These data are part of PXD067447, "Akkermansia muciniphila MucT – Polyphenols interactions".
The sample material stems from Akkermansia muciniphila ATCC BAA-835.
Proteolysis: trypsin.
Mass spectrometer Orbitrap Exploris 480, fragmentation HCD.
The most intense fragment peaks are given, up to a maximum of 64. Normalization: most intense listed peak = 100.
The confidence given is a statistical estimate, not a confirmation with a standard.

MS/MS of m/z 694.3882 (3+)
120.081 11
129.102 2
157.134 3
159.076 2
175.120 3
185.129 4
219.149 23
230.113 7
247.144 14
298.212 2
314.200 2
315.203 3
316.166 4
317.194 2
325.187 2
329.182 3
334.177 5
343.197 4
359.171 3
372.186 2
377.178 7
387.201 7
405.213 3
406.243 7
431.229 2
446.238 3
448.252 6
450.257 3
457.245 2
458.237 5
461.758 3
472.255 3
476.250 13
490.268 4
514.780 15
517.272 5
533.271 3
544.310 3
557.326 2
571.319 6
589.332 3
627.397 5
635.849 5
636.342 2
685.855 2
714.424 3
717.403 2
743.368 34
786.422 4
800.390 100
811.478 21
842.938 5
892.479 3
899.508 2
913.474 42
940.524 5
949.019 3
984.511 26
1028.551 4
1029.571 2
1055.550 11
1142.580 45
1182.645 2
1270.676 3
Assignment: LALVHDHIEIEPSPIRNK
Confidence in the match: 99%
Modified residues: none | Chemical formula: C93H153N27O27 | Precursor error: -0.1 ppm | Backbone bonds with an ion: 11 of 17 | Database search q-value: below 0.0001 | From protein: DNA-directed RNA polymerase subunit beta (rpoB, B2UQY2) | Protein positions: 963-980 | Measured neutral mass: 2080.143 Da | Residues the ladder does not order: L1-A2, H5-D6, P14-K18
Assignments: y7 = 811.478, b9++ = 514.780, y7++ = 406.243, b10++ = 571.319, y5 = 627.397, y14++ = 842.938, y8 = 940.524, b11++ = 635.849, b9 = 1028.551, b2 = 185.129, b7 = 786.422, y15++ = 892.479, b11 = 1270.676, a2 = 157.134, y16++ = 949.019, b8++ = 450.257, y8-H2O++ = 461.758, y6 = 714.424, y1-H2O = 129.102, y10 = 1182.645, y5++ = 314.200, b3 = 298.212, b6++ = 325.187, b8 = 899.508
Likely also present: FVSAAIGPEAEAAR [z=2] - y1 = 175.120, b2 = 247.144, y3 = 317.194, b3 = 334.177, b4 = 405.213, y4 = 446.238, b5 = 476.250, y5 = 517.272, b6 = 589.332, y7 = 743.368, y8 = 800.390, y9 = 913.474, y10 = 984.511, y11 = 1055.550, y12 = 1142.580